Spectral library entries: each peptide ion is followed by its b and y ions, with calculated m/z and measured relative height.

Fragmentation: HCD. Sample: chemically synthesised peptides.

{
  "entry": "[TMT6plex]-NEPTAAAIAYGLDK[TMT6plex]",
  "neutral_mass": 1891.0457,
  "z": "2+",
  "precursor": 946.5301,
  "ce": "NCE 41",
  "peakList": {"344.2131": [74, "b1"], "376.2757": [100, "y1"], "473.2557": [74, "b2"], "491.3027": [18, "y2"], "570.3085": [9, "b3"], "604.3867": [6, "y3"], "661.4082": [22, "y4"], "671.3562": [15, "b4"], "742.3933": [25, "b5"], "813.4304": [30, "b6"], "824.4716": [15, "y5"], "884.4675": [29, "b7"], "895.5087": [17, "y6"], "997.5516": [10, "b8"], "1008.5927": [4, "y7"], "1068.5887": [6, "b9"], "1079.6299": [5, "y8"], "1150.6670": [3, "y9"], "1221.7041": [1, "y10"], "1419.8044": [2, "y12"]}
}

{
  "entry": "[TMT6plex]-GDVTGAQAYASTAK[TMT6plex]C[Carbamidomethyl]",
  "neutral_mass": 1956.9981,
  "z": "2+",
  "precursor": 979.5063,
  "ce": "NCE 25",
  "peakList": {"179.0485": [2, "y1"], "287.1917": [4, "b1"], "402.2186": [45, "b2"], "501.2870": [41, "b3"], "536.3064": [19, "y2"], "602.3347": [23, "b4"], "607.3435": [12, "y3"], "659.3562": [11, "b5"], "708.3912": [9, "y4"], "730.3933": [21, "b6"], "795.4232": [21, "y5"], "858.4518": [22, "b7"], "866.4603": [20, "y6"], "890.4857": [100, "b14(2+)"], "929.4890": [21, "b8"], "1029.5237": [19, "y7"], "1092.5522": [13, "b9"], "1100.5608": [14, "y8"], "1163.5895": [10, "b10"], "1228.6194": [8, "y9"], "1250.6215": [4, "b11"], "1299.6565": [4, "y10"], "1356.6779": [8, "y11"], "1457.7256": [9, "y12"], "1556.7941": [5, "y13"]}
}

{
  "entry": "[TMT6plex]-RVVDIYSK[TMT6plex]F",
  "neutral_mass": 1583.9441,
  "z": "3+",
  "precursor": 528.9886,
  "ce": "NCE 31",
  "peakList": {"166.0863": [3, "y1"], "193.6393": [1, "b1(2+)"], "292.7077": [2, "b3(2+)"], "350.2212": [100, "b4(2+)"], "387.2234": [1, "y4(2+)"], "406.7632": [7, "b5(2+)"], "488.2949": [11, "b6(2+)"], "523.3442": [17, "y2"], "531.8109": [6, "b7(2+)"], "610.3762": [27, "y3"], "699.4351": [8, "b4"], "710.4398": [2, "b8(2+)"], "773.4395": [15, "y4"], "812.5192": [4, "b5"], "886.5236": [25, "y5"], "975.5825": [2, "b6"], "1001.5505": [1, "y6"]}
}

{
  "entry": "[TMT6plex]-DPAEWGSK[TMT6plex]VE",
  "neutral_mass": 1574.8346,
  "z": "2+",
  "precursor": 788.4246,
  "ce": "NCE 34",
  "peakList": {"345.1971": [100, "b1"], "442.2499": [4, "b2"], "513.2870": [8, "b3"], "604.3867": [6, "y3"], "616.3297": [2, "y9(2+)"], "642.3297": [20, "b4"], "665.3638": [15, "b8(2+)"], "691.4188": [7, "y4"], "714.8980": [9, "b9(2+)"], "748.4402": [17, "y5"], "828.4089": [6, "b5"], "885.4304": [3, "b6"], "934.5195": [13, "y6"], "972.4624": [2, "b7"], "1063.5621": [4, "y7"], "1134.5992": [3, "y8"], "1231.6520": [22, "y9"]}
}

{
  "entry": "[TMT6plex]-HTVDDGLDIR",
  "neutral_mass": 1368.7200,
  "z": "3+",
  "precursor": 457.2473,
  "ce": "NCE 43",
  "peakList": {"175.1190": [39, "y1"], "184.1182": [25, "b1(2+)"], "234.6420": [10, "b2(2+)"], "288.2030": [100, "y2"], "341.6897": [1, "b4(2+)"], "367.2291": [61, "b1"], "403.2299": [8, "y3"], "468.2768": [22, "b2"], "516.3140": [1, "y4"], "567.3452": [1, "b3"], "573.3355": [11, "y5"], "682.3721": [2, "b4"], "688.3624": [5, "y6"], "803.3893": [3, "y7"], "854.4205": [1, "b6"]}
}

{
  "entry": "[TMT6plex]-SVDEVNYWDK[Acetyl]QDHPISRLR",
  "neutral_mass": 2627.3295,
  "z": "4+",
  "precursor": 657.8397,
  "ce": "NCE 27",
  "peakList": {"175.1190": [2, "y1"], "371.2401": [3, "y6(2+)"], "416.2707": [5, "b2"], "431.2458": [3, "y10(3+)"], "439.7696": [25, "y7(2+)"], "469.5881": [3, "y11(3+)"], "497.2831": [5, "y8(2+)"], "531.2976": [18, "b3"], "531.6146": [15, "y12(3+)"], "561.3123": [11, "y9(2+)"], "585.9691": [17, "y13(3+)"], "623.9833": [11, "y14(3+)"], "646.3651": [37, "y10(2+)"], "657.0062": [3, "y15(3+)"], "660.3402": [98, "b4"], "703.8786": [91, "y11(2+)"], "759.4086": [36, "b5"], "796.9182": [100, "y12(2+)"], "873.4515": [41, "b6"], "878.4499": [40, "y13(2+)"], "935.4714": [41, "y14(2+)"], "985.0056": [2, "y15(2+)"], "1036.5149": [12, "b7"], "1337.6211": [1, "b9"]}
}

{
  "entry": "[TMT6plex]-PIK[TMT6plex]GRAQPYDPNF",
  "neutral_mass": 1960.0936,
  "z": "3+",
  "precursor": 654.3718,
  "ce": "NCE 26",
  "peakList": {"166.0863": [10, "y1"], "280.1292": [5, "y2"], "377.1819": [36, "y3"], "492.2089": [3, "y4"], "605.3953": [13, "b7(2+)"], "735.4533": [13, "b9(2+)"], "752.3250": [3, "y6"], "792.9667": [100, "b10(2+)"], "841.4932": [5, "b11(2+)"], "898.5146": [21, "b12(2+)"]}
}

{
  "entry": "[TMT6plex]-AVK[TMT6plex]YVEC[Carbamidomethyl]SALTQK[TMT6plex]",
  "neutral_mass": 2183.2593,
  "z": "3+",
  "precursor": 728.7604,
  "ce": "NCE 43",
  "peakList": {"301.2073": [100, "b1"], "376.2757": [100, "y1"], "379.2704": [60, "b3(2+)"], "400.2757": [63, "b2"], "460.8021": [69, "b4(2+)"], "504.3343": [52, "y2"], "510.3363": [50, "b5(2+)"], "574.8576": [58, "b6(2+)"], "605.3820": [75, "y3"], "654.8729": [47, "b7(2+)"], "698.3890": [42, "b8(2+)"], "718.4661": [28, "y4"], "733.9075": [16, "b9(2+)"], "757.5336": [27, "b3"], "789.5032": [15, "y5"], "876.5352": [9, "y6"], "920.5970": [13, "b4"], "1019.6653": [6, "b5"], "1036.5658": [8, "y7"], "1148.7080": [8, "b6"], "1165.6084": [6, "y8"], "1308.7386": [3, "b7"]}
}

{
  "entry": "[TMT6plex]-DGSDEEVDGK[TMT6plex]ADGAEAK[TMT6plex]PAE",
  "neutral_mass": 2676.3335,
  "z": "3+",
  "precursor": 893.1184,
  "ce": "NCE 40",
  "peakList": {"148.0604": [3, "y1"], "219.0975": [10, "y2"], "316.1503": [37, "y3"], "345.1971": [71, "b1"], "402.2186": [18, "b2"], "489.2506": [11, "b3"], "604.2776": [100, "b4"], "673.4082": [29, "y4"], "733.3202": [27, "b5"], "744.4453": [20, "y5"], "745.8724": [16, "b10(2+)"], "772.9379": [3, "y11(2+)"], "781.3909": [7, "b11(2+)"], "801.4486": [50, "y12(2+)"], "838.9044": [53, "b12(2+)"], "858.9620": [4, "y13(2+)"], "862.3628": [41, "b6"], "867.4152": [8, "b13(2+)"], "873.4879": [10, "y6"], "902.9337": [6, "b14(2+)"], "908.4963": [3, "y14(2+)"], "944.5250": [7, "y7"], "961.4312": [16, "b7"], "967.4550": [16, "b15(2+)"], "973.0176": [2, "y15(2+)"], "1001.5465": [26, "y8"], "1002.9736": [7, "b16(2+)"], "1037.5388": [4, "y16(2+)"], "1076.4581": [56, "b8"], "1095.0524": [4, "y17(2+)"], "1116.5735": [4, "y9"], "1133.4796": [4, "b9"], "1167.0791": [3, "y19(2+)"], "1187.6106": [7, "y10"]}
}

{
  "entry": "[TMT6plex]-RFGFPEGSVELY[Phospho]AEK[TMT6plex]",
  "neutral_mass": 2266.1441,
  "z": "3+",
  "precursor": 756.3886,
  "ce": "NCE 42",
  "peakList": {"193.6393": [2, "b1(2+)"], "295.6842": [4, "b3(2+)"], "369.2184": [9, "b4(2+)"], "376.2757": [100, "y1"], "386.2713": [12, "b1"], "417.7448": [9, "b5(2+)"], "466.7382": [6, "y5(2+)"], "482.2661": [29, "b6(2+)"], "505.3183": [53, "y2"], "510.7769": [20, "b7(2+)"], "554.2928": [52, "b8(2+)"], "576.3555": [67, "y3"], "603.8271": [19, "b9(2+)"], "668.3484": [49, "b10(2+)"], "737.4296": [14, "b4"], "819.3851": [33, "y4"], "834.4824": [3, "b5"], "932.4692": [15, "y5"], "963.5250": [15, "b6"], "1020.5464": [10, "b7"], "1107.5785": [16, "b8"], "1206.6469": [3, "b9"], "1335.6895": [10, "b10"]}
}